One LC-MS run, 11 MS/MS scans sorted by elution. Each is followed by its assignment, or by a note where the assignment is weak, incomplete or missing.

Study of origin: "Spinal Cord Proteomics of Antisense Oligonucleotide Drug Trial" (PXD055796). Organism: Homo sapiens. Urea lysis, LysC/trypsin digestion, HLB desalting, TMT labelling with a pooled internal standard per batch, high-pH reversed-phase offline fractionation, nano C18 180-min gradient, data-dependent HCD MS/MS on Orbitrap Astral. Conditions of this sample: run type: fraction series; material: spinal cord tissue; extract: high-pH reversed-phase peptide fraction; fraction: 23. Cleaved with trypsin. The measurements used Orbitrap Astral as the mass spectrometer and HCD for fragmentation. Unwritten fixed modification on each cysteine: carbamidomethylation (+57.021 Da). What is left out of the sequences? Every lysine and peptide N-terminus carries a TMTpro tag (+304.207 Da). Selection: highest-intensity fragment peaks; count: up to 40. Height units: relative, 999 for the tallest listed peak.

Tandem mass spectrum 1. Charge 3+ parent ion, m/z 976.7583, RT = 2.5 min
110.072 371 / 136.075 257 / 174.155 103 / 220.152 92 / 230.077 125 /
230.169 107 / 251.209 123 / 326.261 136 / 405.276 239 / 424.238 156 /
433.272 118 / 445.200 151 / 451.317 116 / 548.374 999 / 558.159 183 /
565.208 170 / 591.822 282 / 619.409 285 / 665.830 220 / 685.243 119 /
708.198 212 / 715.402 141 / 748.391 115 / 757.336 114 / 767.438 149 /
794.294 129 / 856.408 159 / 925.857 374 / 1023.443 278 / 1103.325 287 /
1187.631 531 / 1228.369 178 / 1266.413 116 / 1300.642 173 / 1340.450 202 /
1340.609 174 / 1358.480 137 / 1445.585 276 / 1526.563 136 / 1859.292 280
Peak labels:
y(2)+	548.374
b(12)++	925.857
imm H	110.072
y(3)+	619.409
b(5)+	1023.443
a(1)+	405.276
y(9)++	665.830
b(1)+	433.272
y(1)+	451.317
b(3)+	748.391
Possible sequences:
  QWECDGENDCHDQSDEAPK [probable]
Order not fixed by the main ion series: W2-E3, C4-D5, G6-C10, H11-D12, Q13-E16

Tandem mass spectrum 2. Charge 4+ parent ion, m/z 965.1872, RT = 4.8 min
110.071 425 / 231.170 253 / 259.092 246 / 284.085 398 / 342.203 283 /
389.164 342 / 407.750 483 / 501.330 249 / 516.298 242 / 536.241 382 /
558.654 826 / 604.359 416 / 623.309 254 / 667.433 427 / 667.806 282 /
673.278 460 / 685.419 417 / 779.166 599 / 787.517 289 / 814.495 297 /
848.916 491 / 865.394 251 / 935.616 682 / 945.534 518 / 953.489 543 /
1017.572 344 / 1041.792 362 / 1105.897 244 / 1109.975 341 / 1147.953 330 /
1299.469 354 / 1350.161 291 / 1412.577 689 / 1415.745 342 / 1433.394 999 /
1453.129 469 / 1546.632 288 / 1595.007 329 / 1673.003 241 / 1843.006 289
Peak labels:
y(23)-H2O++	1412.577
y(6)+	953.489
b(6)+	945.534
b(24)++	1453.129
imm H	110.071
b(3)+	604.359
internal-TSEA	389.164
b(5)+	814.495
y(9)++	667.806
Possible sequences:
  TPTPLMANDSTETSEAGEEEEDHEGDSENK [uncertain]

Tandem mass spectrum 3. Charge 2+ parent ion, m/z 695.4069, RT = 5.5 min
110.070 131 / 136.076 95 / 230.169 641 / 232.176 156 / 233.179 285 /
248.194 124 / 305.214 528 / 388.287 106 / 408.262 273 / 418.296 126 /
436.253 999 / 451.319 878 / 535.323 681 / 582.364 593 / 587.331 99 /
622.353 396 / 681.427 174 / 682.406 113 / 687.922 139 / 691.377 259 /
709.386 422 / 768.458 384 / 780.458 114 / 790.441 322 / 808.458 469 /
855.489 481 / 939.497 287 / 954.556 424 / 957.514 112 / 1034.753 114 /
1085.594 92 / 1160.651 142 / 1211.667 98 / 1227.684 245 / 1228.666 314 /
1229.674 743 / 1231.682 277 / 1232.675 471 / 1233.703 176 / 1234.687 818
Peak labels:
b(1)+	436.253
y(1)+	451.319
b(2)+	535.323
y(2)+	582.364
intact tag	305.214
y(5)+	855.489
b(5)+	808.458
y(6)+	954.556
b(4)+	709.386
b(3)+	622.353
y(4)+	768.458
b(5)-H2O+	790.441
b(6)+	939.497
a(1)+	408.262
b(4)-H2O+	691.377
y(3)+	681.427
a(5)+	780.458
Possible sequences:
  MVSSVMK [secure]
Order not fixed by the main ion series: none

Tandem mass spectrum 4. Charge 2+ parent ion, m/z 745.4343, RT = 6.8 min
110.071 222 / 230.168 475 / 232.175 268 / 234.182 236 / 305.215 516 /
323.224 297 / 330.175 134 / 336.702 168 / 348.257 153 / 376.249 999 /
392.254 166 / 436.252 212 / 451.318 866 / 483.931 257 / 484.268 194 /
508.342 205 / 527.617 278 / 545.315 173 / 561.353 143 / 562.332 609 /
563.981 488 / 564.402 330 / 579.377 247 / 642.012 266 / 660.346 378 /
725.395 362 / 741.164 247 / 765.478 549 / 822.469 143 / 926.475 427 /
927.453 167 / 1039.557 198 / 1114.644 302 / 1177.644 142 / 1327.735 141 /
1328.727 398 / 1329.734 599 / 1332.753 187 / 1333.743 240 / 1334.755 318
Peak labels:
b(1)+	376.249
y(1)+	451.318
b(2)+	562.332
y(4)+	765.478
intact tag	305.215
b(5)+	926.475
b(3)+	725.395
y(2)+	564.402
b(6)+	1039.557
a(1)+	348.257
Possible sequences:
  AWYSNIK [probable]
Order not fixed by the main ion series: S4-N5

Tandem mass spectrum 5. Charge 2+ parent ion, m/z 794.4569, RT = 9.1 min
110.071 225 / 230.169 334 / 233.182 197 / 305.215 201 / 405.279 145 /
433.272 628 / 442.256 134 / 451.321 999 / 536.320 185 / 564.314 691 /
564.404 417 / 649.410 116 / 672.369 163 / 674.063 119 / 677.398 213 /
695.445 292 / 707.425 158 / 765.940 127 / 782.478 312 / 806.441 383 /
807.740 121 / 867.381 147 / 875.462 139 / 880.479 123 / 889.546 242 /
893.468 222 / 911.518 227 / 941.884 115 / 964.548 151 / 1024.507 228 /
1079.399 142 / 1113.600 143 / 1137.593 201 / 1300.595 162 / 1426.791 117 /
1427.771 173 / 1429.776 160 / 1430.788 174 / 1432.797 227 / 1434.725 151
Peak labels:
y(1)+	451.321
y(2)+	564.404
b(4)+	806.441
y(4)+	782.478
y(3)+	695.445
b(6)+	1024.507
b(5)+	893.468
b(7)+	1137.593
intact tag	305.215
b(5)-H2O+	875.462
Possible sequences:
  IDLCSMLK [probable]
Order not fixed by the main ion series: I1-C4

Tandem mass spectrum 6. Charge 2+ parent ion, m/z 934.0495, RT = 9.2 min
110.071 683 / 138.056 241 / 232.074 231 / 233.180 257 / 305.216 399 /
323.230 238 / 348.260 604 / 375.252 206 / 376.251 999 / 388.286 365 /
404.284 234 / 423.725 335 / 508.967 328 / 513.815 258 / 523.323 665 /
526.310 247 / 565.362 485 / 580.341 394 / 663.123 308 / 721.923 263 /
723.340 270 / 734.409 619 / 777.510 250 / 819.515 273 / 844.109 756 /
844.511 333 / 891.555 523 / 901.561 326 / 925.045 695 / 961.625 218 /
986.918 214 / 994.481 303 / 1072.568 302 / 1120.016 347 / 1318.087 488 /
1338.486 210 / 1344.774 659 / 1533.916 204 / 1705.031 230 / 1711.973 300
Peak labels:
b(1)+	376.251
prec-H2O++	925.045
b(2)+	523.323
y(11)+	1344.774
b(5)+	734.409
a(1)+	348.260
y(6)+	891.555
y(2)+	565.362
intact tag	305.216
b(3)+	580.341
b(9)-H2O+	1072.568
y(4)+	777.510
Possible sequences:
  AFGPGLEGGLVNK [secure]
Order not fixed by the main ion series: P4-G5, L6-E7, L10-V11, N12-K13

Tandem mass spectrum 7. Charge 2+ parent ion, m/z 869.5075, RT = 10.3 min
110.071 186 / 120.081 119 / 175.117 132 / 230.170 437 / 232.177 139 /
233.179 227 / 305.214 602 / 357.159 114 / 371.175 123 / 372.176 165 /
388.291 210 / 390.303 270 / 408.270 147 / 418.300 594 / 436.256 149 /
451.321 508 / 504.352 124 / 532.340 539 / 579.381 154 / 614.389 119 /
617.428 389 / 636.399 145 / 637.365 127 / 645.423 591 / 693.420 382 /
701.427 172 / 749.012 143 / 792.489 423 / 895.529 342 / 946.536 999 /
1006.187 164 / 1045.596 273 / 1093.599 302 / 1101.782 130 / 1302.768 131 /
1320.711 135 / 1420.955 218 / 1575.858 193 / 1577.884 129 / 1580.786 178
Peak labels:
b(5)+	946.536
intact tag	305.214
b(1)+	418.300
b(3)+	645.423
b(2)+	532.340
y(1)+	451.321
y(5)+	792.489
a(3)+	617.428
y(4)+	693.420
y(7)+	1093.599
b(6)+	1045.596
a(1)+	390.303
y(2)+	579.381
y(3)+	636.399
y(9)+	1320.711
a(2)+	504.352
Possible sequences:
  LNIWDVGGQK [secure]
Order not fixed by the main ion series: W4-D5

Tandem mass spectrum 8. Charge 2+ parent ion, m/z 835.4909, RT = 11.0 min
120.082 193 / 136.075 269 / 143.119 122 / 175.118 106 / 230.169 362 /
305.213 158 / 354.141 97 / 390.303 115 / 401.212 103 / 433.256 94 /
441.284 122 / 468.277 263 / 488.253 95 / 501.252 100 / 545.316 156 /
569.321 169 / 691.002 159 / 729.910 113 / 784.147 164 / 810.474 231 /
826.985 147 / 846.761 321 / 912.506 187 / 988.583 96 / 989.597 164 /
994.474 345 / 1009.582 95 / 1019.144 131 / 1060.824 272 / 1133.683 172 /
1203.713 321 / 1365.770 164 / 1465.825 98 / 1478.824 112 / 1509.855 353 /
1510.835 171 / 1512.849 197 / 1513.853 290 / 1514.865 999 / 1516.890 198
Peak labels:
imm Y	136.075
b(1)+	468.277
b(4)+	810.474
b(2)+	569.321
b(10)-NH3+	1365.770
intact tag	305.213
prec-NH3++	826.985
b(11)-NH3+	1478.824
y(1)+	175.118
y(9)+	988.583
Possible sequences:
  YTIQLTTLSGLR [probable]
Order not fixed by the main ion series: L5-L11

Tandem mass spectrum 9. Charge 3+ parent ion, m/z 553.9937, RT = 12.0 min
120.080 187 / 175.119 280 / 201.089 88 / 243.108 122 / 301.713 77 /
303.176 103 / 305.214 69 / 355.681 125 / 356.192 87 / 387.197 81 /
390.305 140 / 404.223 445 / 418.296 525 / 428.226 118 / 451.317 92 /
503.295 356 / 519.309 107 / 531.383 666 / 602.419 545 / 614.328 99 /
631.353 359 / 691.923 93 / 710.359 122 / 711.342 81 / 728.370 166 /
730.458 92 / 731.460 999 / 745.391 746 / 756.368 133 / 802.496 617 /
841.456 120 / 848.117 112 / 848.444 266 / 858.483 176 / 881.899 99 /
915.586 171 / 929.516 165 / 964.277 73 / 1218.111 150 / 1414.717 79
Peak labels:
b(4)+	731.460
y(6)+	745.391
b(2)+	531.383
b(5)+	802.496
b(3)+	602.419
b(1)+	418.296
y(3)+	404.223
y(5)+	631.353
y(4)+	503.295
y(1)+	175.119
y(7)+	858.483
b(6)+	915.586
y(6)-NH3+	728.370
y(8)+	929.516
a(1)+	390.305
internal-NQ	243.108
y(7)-NH3+	841.456
y(2)+	303.176
y(5)-NH3+	614.328
internal-AE	201.089
internal-LNQ	356.192
y(3)-NH3+	387.197
intact tag	305.214
Possible sequences:
  LLAEALNQVTQR [secure]
Order not fixed by the main ion series: none

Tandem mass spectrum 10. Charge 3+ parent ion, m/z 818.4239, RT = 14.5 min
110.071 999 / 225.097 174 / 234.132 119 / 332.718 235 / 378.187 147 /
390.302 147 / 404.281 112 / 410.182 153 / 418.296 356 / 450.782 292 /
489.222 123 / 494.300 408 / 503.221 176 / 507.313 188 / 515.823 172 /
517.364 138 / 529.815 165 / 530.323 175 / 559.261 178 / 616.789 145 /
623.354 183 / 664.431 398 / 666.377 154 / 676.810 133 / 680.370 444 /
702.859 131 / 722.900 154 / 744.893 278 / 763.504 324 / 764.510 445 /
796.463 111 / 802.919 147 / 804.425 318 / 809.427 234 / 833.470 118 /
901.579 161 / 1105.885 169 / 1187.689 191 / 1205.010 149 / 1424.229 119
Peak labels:
imm H	110.071
y(14)-NH3++	809.427
b(5)++	503.221
b(4)++	410.182
b(8)++	676.810
Possible sequences:
  DM(+15.99)HDWLYAFNPLLAGTIR [uncertain]
  LNPMAMEPPAM(+15.99)DFSRRLR as its M+1 isotope [outside chance]
More than one sequence is compatible with the scan.

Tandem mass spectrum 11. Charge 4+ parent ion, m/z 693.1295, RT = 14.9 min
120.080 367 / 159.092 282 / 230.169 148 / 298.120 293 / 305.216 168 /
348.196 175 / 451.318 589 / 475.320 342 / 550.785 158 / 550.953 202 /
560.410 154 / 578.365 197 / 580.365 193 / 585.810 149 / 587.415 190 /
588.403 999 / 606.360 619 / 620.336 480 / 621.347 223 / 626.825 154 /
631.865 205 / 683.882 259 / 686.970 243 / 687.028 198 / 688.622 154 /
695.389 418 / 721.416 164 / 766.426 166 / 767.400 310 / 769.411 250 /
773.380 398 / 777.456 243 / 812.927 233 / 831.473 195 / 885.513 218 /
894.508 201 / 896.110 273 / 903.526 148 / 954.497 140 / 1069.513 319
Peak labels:
b(3)+	588.403
y(1)+	451.318
y(3)+	695.389
b(2)+	475.320
b(6)-H2O+	885.513
y(2)+	580.365
y(3)++	348.196
intact tag	305.216
y(4)+	766.426
prec-H2O++++	688.622
a(3)+	560.410
b(6)+	903.526
Possible sequences:
  LGIPMSVLM(+15.99)GANIASEVADEK [probable]
Order not fixed by the main ion series: L1-G2, P4-S6, V7-V17